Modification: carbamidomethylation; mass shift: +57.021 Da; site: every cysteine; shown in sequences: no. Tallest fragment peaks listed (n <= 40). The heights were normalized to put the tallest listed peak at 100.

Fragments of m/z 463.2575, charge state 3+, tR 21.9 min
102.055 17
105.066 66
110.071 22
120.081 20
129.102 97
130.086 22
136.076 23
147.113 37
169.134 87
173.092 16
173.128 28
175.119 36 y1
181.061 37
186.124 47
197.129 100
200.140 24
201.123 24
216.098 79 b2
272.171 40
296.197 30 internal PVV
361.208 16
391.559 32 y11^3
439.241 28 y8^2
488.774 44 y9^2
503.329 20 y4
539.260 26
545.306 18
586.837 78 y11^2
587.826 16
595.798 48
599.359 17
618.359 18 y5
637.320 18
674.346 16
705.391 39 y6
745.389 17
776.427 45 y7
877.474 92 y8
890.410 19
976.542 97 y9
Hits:
  SQPVVTASDISKR (99%)
PTMs: none
Theoretical neutral mass: 1386.7467 Da
Matched intensity: 41%
Observed mass: 1386.751 Da
Cleavage: one end was not made by the enzyme
Residues the ladder does not order: S1-Q2, P3-V4, I10-K12

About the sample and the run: These are HCD spectra acquired on Orbitrap Fusion ETD. The sample consists of synthetic peptides.